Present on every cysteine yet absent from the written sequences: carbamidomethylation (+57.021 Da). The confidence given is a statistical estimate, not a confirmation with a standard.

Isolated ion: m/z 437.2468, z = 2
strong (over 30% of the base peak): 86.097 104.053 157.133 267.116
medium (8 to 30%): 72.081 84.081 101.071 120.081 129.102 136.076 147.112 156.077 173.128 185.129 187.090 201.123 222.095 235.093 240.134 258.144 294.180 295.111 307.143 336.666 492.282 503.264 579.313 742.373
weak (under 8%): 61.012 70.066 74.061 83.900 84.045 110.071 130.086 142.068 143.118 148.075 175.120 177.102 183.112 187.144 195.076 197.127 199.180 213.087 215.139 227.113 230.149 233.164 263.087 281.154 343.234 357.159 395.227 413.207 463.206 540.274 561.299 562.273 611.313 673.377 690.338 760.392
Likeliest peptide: LSGLPVCK
ID confidence: 99%
Chemical formula: C38H68N10O11S
Calculated mass: 872.4790 Da
Intensity explained: 37%
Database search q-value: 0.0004
Protein match: L-lactate dehydrogenase (PSYICH_LOCUS1079, A0A9P0CBB3)
Neutral mass: 872.479 Da
Residues the ladder does not order: L1-S2, P5-V6
Annotation:
147.112	y1
307.143	y2
503.264	y4
201.123	b2
258.144	b3
129.102	y1-H2O
130.086	y1-NH3
183.112	b2-H2O
240.134	b3-H2O
173.128	a2
230.149	a3
357.159	PVC internal
70.066	imm. P
72.081	imm. V
84.081	imm. K-NH3
86.097	imm. L/I
Apparently also in the isolation window: MYSPTFK, charge 2, m/z 437.21; its peaks: y2 294.180, b2 295.111, y3 395.227, y4 492.282, y5 579.313, y6 742.373

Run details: Organism: Psylliodes chrysocephalus. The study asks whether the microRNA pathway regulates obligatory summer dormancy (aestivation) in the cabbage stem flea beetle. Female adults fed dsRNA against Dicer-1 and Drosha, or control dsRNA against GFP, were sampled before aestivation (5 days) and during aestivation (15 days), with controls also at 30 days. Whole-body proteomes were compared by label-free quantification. The sample: material: whole body, adult females (pool of 4). Digested with trypsin. Measured on Q Exactive (HCD).